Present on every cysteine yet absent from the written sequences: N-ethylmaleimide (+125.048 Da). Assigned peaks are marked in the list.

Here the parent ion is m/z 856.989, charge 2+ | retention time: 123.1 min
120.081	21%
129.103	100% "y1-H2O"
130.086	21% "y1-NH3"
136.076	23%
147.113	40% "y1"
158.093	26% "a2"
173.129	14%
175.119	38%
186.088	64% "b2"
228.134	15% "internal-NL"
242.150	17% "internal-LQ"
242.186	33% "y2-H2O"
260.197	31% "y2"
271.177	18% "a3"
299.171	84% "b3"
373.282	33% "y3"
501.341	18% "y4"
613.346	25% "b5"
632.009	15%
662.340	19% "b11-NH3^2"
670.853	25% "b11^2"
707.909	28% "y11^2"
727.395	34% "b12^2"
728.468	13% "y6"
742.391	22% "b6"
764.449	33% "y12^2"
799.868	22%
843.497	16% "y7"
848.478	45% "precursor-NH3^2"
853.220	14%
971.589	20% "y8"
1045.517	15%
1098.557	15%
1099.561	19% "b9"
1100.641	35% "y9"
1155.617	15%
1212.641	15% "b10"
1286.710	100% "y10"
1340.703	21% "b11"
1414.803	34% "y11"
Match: NALKWEKDNLQILK (99%)
Modifications: none; Intensity explained: 84%; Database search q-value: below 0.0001; Protein: N(Alpha)-acetyltransferase 15/16, isoform A (Naa15-16, Q9VWI2); Protein positions: 106-119; Species: Drosophila melanogaster; Measured neutral mass: 1711.963 Da; Order taken from the database: N1-A2

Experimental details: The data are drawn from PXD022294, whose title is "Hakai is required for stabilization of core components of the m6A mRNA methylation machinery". Taxonomy: Drosophila melanogaster. Experimental condition: strain: S2R+; material: cells; genotype: control knockdown (lacZ dsRNA). Digestion enzyme: trypsin. The measurements used Q Exactive Plus as the mass spectrometer and HCD for fragmentation.